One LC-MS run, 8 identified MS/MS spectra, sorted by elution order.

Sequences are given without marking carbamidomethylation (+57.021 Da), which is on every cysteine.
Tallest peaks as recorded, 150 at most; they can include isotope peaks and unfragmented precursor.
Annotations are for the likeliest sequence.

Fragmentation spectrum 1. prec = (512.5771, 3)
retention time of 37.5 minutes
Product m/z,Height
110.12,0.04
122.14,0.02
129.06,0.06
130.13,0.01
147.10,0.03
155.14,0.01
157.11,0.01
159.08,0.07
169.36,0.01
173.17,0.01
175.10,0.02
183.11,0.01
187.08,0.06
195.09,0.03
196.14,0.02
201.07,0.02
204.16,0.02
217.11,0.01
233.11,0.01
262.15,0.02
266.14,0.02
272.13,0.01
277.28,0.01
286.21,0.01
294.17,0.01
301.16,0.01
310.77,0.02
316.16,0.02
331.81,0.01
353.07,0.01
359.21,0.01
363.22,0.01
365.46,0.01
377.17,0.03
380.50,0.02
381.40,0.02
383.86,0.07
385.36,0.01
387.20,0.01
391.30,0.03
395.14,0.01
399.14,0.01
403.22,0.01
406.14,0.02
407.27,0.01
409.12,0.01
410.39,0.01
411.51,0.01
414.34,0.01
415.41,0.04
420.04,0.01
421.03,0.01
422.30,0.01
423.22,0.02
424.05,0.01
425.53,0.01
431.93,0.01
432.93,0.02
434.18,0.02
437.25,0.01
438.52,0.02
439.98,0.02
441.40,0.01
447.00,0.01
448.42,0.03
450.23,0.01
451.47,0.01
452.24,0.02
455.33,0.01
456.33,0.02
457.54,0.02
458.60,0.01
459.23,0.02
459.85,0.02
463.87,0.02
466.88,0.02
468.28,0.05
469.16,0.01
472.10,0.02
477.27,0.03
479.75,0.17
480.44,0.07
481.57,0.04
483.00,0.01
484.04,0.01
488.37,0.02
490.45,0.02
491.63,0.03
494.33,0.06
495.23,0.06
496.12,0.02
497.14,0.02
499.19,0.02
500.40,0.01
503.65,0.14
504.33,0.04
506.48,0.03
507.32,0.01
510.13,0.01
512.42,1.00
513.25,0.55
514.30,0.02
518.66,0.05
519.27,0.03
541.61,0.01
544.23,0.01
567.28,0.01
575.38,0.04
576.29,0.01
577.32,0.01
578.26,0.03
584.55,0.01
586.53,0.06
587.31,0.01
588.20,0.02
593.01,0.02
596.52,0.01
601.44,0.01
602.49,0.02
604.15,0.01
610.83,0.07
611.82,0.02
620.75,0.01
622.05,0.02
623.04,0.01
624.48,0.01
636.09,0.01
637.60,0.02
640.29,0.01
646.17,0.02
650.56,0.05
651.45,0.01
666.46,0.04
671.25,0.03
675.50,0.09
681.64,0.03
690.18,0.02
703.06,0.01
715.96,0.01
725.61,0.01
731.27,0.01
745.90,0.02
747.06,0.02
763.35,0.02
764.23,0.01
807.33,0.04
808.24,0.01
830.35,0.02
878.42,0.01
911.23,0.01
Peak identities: 129.06 is y1-H2O, 147.10 is y1, 159.08 is a2, 187.08 is b2, 204.16 is y2, 316.16 is b3, 383.86 is y11(3+), 387.20 is b4, 422.30 is b8(2+), 479.75 is b9(2+), 575.38 is y11(2+), 578.26 is y6, 610.83 is y12(2+), 675.50 is y13(2+), 807.33 is y8, 808.24 is y8 iso1
First choice: DAEALTKNDGSTEGK
Certainty: almost certain, 99%
Modified residues: none
Monoisotopic mass: 1534.7111 Da
Explained intensity: 16%
Precursor neutral mass: 1534.709 Da

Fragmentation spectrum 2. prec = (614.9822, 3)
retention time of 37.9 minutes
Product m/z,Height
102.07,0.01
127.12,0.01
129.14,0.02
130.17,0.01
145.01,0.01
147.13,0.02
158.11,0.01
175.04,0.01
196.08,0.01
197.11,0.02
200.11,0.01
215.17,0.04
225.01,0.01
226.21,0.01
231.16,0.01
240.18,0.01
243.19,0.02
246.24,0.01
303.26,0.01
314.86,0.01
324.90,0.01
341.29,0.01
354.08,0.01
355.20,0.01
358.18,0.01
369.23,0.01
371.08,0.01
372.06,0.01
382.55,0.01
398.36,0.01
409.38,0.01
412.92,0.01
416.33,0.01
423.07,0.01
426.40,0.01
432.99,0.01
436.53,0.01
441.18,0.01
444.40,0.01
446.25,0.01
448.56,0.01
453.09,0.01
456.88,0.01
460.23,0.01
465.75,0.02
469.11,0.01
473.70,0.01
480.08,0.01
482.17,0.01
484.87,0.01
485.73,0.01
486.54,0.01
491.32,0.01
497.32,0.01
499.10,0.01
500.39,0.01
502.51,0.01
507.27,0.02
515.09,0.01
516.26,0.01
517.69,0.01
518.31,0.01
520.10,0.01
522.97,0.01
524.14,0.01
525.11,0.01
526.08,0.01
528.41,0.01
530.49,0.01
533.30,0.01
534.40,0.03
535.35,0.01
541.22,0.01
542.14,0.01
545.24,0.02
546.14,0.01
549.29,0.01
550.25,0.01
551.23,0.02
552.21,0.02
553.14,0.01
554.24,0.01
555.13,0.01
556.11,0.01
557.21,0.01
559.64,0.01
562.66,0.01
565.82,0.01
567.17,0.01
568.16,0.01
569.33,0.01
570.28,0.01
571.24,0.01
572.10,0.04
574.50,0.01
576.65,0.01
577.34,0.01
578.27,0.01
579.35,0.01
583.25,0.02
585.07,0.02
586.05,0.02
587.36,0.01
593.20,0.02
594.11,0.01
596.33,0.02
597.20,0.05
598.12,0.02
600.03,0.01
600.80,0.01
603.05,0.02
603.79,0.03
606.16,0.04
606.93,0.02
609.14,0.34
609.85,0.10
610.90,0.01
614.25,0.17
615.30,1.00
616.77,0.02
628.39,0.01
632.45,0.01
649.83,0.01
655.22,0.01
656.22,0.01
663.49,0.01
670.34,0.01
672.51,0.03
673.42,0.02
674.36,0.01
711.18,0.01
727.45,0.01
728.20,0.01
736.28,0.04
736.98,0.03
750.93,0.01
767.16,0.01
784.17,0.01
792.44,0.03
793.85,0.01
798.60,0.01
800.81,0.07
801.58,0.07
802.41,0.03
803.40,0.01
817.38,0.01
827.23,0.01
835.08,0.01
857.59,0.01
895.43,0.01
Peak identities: 175.04 is y1, 215.17 is a2, 243.19 is b2, 303.26 is y2, 416.33 is y3, 500.39 is b4, 534.40 is y12(3+), 545.24 is y4, 546.14 is y4 iso1, 572.10 is y13(3+), 609.14 is precursor-H2O(3+), 672.51 is y10(2+), 736.28 is y11(2+), 800.81 is y12(2+)
First choice: ELEQQREKEQELQR
Certainty: almost certain, 99%
Modified residues: none
Monoisotopic mass: 1841.9232 Da
Explained intensity: 20%
Precursor neutral mass: 1841.925 Da

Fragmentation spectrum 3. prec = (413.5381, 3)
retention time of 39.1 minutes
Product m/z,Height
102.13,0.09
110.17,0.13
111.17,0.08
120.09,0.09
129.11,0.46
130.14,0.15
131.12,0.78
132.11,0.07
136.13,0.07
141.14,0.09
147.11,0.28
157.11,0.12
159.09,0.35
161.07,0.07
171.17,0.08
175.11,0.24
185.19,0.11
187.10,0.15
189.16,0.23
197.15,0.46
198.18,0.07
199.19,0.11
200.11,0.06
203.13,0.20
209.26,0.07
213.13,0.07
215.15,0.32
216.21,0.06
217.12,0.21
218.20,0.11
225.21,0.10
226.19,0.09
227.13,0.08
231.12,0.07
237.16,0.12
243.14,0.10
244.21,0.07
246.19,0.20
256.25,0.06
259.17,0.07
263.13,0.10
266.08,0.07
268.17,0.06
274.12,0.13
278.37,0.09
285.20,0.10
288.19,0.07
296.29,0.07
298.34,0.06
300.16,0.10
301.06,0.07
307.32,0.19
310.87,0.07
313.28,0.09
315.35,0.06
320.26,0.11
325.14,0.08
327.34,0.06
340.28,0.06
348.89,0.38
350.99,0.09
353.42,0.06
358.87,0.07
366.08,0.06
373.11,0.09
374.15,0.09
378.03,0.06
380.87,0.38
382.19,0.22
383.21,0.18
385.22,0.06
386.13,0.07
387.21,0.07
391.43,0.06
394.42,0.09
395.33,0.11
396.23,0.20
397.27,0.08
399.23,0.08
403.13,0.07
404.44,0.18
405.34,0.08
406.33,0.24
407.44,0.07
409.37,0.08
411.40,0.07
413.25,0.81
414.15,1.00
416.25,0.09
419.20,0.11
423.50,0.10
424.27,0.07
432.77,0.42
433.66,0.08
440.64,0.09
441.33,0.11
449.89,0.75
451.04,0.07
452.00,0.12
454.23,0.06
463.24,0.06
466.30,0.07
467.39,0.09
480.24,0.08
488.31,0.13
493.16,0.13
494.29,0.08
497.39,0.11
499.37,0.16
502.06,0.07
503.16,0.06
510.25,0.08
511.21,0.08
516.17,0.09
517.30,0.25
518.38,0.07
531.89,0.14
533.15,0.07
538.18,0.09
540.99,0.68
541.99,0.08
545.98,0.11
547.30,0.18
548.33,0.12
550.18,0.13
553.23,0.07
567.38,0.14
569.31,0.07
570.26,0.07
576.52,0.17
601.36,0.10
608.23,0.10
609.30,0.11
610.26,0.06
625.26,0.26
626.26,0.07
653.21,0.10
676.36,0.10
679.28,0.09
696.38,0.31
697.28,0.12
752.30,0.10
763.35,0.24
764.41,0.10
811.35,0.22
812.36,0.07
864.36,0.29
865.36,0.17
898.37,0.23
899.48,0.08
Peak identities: 175.11 is y1, 246.19 is y2, 395.33 is y7(2+) or b7-H2O(2+), 432.77 is b8(2+), 497.39 is b9(2+), 676.36 is y6 or b6, 864.36 is b8, 865.36 is b8 iso1
First choice: FNMGLLMGEAR
Certainty: highly likely, 90%
Modified residues: none
Monoisotopic mass: 1237.5947 Da
Explained intensity: 7%
Precursor neutral mass: 1237.592 Da

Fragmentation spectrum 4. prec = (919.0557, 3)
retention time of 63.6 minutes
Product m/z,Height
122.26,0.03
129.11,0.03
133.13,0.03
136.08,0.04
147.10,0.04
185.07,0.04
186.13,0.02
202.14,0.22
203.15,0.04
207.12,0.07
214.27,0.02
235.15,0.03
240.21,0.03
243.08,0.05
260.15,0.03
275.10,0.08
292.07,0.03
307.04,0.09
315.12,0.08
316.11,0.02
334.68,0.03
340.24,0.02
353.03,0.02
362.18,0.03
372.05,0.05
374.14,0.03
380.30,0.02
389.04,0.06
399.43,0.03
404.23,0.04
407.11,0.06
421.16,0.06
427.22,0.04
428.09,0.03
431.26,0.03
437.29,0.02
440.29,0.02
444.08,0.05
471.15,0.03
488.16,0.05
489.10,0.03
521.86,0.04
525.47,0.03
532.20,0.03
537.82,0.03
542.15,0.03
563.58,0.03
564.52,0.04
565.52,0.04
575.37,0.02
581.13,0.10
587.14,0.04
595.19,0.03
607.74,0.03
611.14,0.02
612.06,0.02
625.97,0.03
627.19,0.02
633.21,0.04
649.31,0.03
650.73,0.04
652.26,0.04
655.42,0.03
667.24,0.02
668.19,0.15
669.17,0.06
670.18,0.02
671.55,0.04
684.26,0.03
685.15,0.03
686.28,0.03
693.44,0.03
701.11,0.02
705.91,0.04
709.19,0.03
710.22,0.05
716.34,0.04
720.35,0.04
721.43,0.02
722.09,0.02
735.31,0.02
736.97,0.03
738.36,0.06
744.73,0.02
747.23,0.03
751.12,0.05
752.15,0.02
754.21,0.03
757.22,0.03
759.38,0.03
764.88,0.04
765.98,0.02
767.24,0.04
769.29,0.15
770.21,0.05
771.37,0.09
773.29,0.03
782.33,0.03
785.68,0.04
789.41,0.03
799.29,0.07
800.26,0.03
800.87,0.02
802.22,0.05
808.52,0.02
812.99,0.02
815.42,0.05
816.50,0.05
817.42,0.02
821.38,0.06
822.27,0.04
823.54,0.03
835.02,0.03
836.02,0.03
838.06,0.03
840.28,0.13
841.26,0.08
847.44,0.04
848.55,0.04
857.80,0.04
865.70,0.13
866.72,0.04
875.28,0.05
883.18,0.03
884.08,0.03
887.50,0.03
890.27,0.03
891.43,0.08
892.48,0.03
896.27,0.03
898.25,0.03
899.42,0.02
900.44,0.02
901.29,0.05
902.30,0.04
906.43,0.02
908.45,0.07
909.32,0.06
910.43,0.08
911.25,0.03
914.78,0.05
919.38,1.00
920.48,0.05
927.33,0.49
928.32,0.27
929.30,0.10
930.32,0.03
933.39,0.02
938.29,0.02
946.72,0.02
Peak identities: 147.10 is y1, 202.14 is b2, 307.04 is y2, 315.12 is b3, 421.16 is y3, 444.08 is b4, 581.13 is y4, 668.19 is y5, 669.17 is y5 iso1, 769.29 is y6, 770.21 is y6 iso1, 799.29 is b14-H2O(2+), 840.28 is y7, 841.26 is y7 iso1, 914.78 is b16(2+), 927.33 is y8, 928.32 is y8 iso1
First choice: SNLEMDSSHQIVCNNVSATSCNCK
Certainty: almost certain, 99%
Modified residues: only the fixed ones
Monoisotopic mass: 2754.1466 Da
Explained intensity: 27%
Precursor neutral mass: 2754.145 Da

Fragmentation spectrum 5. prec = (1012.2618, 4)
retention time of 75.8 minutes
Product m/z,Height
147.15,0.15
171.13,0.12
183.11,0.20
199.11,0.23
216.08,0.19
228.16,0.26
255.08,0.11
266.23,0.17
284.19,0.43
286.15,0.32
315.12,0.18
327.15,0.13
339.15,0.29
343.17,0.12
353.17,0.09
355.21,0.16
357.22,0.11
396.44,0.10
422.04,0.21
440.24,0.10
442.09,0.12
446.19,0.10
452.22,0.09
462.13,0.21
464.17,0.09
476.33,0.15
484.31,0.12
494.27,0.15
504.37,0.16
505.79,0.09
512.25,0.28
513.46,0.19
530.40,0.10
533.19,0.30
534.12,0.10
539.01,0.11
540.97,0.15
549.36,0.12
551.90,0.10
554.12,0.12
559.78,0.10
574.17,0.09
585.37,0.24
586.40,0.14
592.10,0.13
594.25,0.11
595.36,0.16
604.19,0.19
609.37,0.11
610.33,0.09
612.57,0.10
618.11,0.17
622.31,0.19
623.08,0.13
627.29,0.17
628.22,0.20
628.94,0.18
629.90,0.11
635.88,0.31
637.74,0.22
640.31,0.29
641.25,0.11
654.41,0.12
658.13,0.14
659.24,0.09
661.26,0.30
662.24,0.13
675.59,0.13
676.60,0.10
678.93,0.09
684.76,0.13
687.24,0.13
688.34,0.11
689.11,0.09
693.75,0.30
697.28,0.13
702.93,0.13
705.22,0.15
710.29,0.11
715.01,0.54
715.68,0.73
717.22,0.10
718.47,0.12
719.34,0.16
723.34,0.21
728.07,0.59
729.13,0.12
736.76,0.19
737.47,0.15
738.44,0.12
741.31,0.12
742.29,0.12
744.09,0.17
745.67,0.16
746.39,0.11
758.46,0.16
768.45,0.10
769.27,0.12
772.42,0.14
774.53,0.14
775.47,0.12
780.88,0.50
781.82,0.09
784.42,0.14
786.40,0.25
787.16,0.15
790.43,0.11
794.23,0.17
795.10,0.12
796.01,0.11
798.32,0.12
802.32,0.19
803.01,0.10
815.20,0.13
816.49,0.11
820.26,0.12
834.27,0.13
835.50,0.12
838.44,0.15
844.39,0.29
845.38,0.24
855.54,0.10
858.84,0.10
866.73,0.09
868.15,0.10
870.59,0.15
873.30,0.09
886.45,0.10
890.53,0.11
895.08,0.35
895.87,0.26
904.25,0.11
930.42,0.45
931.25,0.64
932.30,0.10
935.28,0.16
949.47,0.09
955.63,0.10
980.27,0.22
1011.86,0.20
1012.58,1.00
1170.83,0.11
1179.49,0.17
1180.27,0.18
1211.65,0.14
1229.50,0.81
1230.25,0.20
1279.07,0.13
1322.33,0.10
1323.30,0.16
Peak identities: 147.15 is y1, 284.19 is b3-H2O, 462.13 is y4, 494.27 is b5-H2O, 512.25 is b5, 533.19 is y5, 534.12 is y5 iso1, 640.31 is b6, 641.25 is b6 iso1, 661.26 is y6, 662.24 is y6 iso1, 715.01 is y13(2+) or y21(3+), 741.31 is b7, 774.53 is y7, 844.39 is y16(2+), 855.54 is b8, 895.08 is y17(2+), 930.42 is y18(2+), 980.27 is y19(2+), 1229.50 is y24(2+), 1322.33 is y26(2+)
First choice: LSTPLQTNCTASESVVQSPSVATTASPATKEQIKAGEEK
Certainty: almost certain, 99%
Modified residues: only the fixed ones
Monoisotopic mass: 4045.0161 Da
Explained intensity: 21%
Precursor neutral mass: 4045.018 Da

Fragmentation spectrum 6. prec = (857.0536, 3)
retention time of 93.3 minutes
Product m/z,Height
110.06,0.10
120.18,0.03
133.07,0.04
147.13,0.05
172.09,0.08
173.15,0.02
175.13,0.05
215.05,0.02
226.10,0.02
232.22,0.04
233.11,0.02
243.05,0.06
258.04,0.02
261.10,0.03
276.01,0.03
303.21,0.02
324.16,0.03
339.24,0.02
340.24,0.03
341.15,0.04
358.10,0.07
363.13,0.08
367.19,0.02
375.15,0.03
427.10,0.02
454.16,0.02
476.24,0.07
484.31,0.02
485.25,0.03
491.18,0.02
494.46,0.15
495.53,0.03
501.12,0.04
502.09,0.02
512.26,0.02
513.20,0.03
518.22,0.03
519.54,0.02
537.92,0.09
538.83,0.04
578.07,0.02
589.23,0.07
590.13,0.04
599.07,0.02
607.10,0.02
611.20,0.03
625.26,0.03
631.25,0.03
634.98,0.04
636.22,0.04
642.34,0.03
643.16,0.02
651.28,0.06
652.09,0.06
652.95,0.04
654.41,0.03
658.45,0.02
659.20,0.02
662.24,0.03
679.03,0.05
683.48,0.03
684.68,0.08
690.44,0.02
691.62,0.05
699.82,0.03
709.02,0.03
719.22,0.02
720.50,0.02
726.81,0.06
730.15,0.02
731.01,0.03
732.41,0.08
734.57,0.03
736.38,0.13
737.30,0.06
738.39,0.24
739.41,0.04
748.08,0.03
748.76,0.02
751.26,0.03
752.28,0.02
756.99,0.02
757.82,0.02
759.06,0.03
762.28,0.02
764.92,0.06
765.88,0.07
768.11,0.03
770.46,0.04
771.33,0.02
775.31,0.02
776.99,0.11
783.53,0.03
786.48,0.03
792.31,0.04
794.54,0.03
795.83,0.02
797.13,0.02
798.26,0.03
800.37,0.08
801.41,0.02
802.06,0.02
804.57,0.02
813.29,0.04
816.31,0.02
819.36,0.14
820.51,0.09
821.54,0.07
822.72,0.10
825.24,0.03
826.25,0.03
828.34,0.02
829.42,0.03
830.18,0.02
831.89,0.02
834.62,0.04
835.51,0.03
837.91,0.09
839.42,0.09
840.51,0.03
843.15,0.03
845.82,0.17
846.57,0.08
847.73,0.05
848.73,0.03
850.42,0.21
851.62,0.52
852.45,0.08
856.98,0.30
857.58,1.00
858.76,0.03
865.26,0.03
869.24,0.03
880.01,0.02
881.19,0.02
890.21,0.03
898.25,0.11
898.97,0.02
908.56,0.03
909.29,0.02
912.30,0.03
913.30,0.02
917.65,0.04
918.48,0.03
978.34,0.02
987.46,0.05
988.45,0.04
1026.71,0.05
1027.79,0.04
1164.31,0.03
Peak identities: 110.06 is H immonium, 172.09 is b2, 175.13 is y1, 232.22 is y2, 243.05 is b3, 358.10 is b4, 363.13 is y3, 476.24 is y4, 494.46 is y8(2+), 518.22 is b5, 537.92 is y9(2+), 589.23 is y5, 590.13 is y5 iso1, 651.28 is y11(2+), 691.62 is b12(2+), 736.38 is y6, 737.30 is y6 iso1, 738.39 is y18(3+), 765.88 is y13(2+), 775.31 is b7, 800.37 is y20(3+), 819.36 is y21(3+), 850.42 is y7, 898.25 is y15(2+), 912.30 is b8, 913.30 is b8 iso1, 917.65 is b16(2+), 987.46 is y8, 1026.71 is y17(2+)
First choice: NGADCPCHQLDNLSHNFLIMGR
Certainty: almost certain, 99%
Modified residues: only the fixed ones
Monoisotopic mass: 2568.1420 Da
Explained intensity: 28%
Precursor neutral mass: 2568.139 Da

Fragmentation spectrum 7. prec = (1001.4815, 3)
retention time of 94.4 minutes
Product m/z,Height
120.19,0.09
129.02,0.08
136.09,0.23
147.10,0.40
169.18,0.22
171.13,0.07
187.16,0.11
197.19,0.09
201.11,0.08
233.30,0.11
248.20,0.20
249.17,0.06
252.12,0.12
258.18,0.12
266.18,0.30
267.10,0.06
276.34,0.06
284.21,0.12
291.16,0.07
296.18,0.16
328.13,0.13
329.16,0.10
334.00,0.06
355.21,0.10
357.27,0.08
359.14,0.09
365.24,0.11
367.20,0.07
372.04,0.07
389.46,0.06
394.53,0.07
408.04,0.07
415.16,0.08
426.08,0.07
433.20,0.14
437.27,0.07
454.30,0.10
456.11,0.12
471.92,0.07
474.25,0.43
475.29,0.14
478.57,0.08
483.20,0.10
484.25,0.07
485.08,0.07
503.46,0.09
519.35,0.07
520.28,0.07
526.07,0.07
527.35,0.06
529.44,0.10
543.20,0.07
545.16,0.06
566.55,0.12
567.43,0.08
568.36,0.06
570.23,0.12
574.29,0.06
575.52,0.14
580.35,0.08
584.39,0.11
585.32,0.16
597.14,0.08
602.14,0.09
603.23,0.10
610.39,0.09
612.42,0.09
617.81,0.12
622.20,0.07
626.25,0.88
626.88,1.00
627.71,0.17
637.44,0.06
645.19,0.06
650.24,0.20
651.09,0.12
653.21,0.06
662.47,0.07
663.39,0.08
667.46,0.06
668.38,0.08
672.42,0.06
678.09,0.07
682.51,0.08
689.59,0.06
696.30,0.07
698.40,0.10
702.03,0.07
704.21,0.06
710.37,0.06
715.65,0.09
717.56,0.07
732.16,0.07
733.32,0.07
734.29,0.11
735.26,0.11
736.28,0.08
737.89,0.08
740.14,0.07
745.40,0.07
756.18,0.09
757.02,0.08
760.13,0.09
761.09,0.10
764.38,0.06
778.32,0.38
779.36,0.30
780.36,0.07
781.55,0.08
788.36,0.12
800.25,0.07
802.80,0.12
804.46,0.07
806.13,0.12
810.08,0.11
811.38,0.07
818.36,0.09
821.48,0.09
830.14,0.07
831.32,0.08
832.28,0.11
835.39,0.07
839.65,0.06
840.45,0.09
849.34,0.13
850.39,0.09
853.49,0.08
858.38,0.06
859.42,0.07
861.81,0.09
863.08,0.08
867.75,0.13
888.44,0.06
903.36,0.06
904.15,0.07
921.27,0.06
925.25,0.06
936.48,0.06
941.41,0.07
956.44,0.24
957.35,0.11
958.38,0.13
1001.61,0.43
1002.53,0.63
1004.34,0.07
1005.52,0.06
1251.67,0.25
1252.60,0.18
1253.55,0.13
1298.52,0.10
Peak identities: 136.09 is Y immonium, 147.10 is y1, 187.16 is b2, 248.20 is y2, 334.00 is b3, 474.25 is y4, 475.29 is y4 iso1, 519.35 is b5, 529.44 is y9(2+), 584.39 is b11(2+) or y5-H2O, 585.32 is y5-NH3, 626.25 is y11(2+), 698.40 is b13(2+), 788.36 is y6, 832.28 is b8, 859.42 is y7, 903.36 is b9, 956.44 is y8, 957.35 is y8 iso1, 1004.34 is b10, 1251.67 is y11, 1252.60 is y11 iso1, 1298.52 is b12
First choice: GEM(ox)KGSEPATYMPVSVAPPTPAWQPETK
Certainty: highly likely, 85%
Other contenders: GEMKGSEPATYM(ox)PVSVAPPTPAWQPETK (less likely, 15%)
Modified residues: oxidation on M3
Monoisotopic mass: 3001.4201 Da
Explained intensity: 24%
Precursor neutral mass: 3001.423 Da

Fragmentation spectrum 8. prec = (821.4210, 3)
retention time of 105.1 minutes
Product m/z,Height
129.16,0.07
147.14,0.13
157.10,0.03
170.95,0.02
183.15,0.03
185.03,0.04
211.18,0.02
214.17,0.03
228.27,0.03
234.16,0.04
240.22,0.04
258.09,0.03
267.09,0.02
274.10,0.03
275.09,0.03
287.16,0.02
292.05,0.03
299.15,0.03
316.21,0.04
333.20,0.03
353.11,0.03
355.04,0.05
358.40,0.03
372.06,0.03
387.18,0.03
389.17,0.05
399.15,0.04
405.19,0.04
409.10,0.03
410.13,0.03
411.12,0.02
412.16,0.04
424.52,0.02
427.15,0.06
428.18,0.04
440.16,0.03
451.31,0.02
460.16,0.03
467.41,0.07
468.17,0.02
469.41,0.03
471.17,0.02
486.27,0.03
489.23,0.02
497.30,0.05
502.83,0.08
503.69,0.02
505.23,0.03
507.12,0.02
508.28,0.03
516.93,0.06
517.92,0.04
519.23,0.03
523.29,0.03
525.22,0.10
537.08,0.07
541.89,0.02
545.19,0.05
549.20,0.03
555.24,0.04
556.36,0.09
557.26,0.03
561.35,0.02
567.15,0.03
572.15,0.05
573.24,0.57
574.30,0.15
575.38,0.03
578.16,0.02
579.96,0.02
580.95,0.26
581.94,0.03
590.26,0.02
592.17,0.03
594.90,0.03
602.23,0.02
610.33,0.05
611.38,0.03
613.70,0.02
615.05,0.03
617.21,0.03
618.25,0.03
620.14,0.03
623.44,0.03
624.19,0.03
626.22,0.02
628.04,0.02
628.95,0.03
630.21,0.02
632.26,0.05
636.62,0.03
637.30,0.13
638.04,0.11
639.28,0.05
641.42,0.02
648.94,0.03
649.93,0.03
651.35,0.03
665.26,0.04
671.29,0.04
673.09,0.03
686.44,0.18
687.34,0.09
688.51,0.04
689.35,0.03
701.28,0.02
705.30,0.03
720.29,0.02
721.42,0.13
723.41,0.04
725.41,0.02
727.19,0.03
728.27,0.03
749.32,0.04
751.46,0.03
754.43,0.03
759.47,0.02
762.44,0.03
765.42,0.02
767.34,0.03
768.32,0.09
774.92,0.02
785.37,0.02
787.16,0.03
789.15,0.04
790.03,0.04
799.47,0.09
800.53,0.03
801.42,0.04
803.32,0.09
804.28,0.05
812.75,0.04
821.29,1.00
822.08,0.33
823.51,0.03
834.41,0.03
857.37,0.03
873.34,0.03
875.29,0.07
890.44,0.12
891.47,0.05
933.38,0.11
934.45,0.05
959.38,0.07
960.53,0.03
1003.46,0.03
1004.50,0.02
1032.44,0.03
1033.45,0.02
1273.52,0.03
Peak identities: 129.16 is y1-H2O, 147.14 is y1, 389.17 is y3, 467.41 is b9(2+), 516.93 is b10(2+), 556.36 is y5-NH3, 557.26 is y5-NH3 iso1, 573.24 is y5, 574.30 is y5 iso1, 580.95 is b11(2+), 637.30 is b12(2+), 686.44 is y6, 687.34 is y6 iso1, 721.42 is b7, 799.47 is y7, 800.53 is y7 iso1, 933.38 is b9, 934.45 is b9 iso1, 959.38 is y8, 960.53 is y8 iso1, 1032.44 is b10, 1033.45 is b10 iso1
First choice: AIQVHGDPDVQLVMCILPSNQK
Certainty: almost certain, 99%
Modified residues: only the fixed ones
Monoisotopic mass: 2461.2458 Da
Explained intensity: 30%
Precursor neutral mass: 2461.241 Da

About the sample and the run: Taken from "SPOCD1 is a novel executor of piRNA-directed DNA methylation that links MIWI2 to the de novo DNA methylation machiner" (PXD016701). The material is from Mus musculus. The study asks how the piRNA-guided protein MIWI2 directs de novo DNA methylation of young transposable elements in male foetal germ cells. Anti-HA affinity purifications from foetal testes of mice carrying HA-tagged SPOCD1 were compared with the same purification from wild-type testes to find SPOCD1-associated proteins, with lysates treated with benzonase. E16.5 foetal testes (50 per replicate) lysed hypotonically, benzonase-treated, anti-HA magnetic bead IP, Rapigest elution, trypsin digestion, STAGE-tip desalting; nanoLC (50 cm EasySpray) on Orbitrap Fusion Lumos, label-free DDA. Sample details: material: foetal testis; time: embryonic day 16.5; genotype: wild type; treatment: benzonase; extract: anti-HA immunoprecipitation. Proteolysis: trypsin. Peptides were fragmented with HCD and the spectra were recorded on Orbitrap Fusion Lumos. Expect fragment mass errors of up to 0.5 m/z.